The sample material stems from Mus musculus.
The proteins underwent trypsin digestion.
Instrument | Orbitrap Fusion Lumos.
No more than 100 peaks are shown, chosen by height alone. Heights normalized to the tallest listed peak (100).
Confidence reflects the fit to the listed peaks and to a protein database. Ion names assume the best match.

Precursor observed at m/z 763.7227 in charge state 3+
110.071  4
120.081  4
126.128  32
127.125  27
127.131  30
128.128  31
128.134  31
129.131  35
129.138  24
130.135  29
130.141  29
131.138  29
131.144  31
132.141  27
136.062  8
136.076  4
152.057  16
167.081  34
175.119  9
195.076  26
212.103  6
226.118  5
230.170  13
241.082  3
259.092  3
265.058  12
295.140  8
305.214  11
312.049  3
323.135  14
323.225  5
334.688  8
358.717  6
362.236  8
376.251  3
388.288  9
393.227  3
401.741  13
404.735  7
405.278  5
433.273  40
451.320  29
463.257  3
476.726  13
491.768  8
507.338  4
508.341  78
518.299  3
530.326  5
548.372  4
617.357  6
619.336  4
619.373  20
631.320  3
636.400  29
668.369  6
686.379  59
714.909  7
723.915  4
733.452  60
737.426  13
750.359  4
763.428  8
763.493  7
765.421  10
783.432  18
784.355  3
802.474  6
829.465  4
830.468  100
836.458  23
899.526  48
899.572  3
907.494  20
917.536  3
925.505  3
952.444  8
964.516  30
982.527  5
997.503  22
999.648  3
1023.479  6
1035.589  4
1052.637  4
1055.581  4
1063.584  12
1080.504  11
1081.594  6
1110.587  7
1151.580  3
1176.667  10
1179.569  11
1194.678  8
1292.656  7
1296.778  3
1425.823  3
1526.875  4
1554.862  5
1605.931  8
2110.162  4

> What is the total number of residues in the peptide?
Residue count: 17.

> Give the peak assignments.
126.128 reporter ion | 127.125 reporter ion | 127.131 reporter ion | 128.128 reporter ion | 128.134 reporter ion | 129.131 reporter ion | 129.138 reporter ion | 130.135 reporter ion | 130.141 reporter ion | 131.138 reporter ion | 131.144 reporter ion | 132.141 reporter ion | 226.118 internal-PQ | 265.058 internal-S[+79.9663]P | 305.214 whole tag | 358.717 y4-NH3++ | 362.236 b1 | 401.741 y5-H3PO4++ | 405.278 a2 | 433.273 b2 | 451.320 y1 | 508.341 y2 | 530.326 b3 | 617.357 b4 | 619.373 y3-NH3 | 636.400 y3 | 686.379 b5-H3PO4 | 733.452 y4 | 783.432 b6-H3PO4 | 784.355 b5 | 802.474 y5-H3PO4 | 899.526 y6-H3PO4 | 925.505 b8-H3PO4 | 952.444 b7 | 982.527 b9-H3PO4 | 997.503 y6 | 1023.479 b8 | 1080.504 b9 | 1081.594 b10-H3PO4 | 1110.587 y7 | 1151.580 a10 | 1179.569 b10 | 1194.678 b11-H3PO4 | 1292.656 b11

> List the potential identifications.
[+304.2071]-GAPSS[+79.9663]PAAGVLPS[+79.9663]PQGK[+304.2071] (0.98)

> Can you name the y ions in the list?
y1, y2, y3, y4, y6 and y7.

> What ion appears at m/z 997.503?
The peak at m/z 997.503 is the ion y6, which here means the last 6 residues (PSPQGK), charge 1+.

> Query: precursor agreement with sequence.
theoretical_mz=763.7227; error=-0.1 ppm.

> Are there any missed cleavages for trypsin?
None.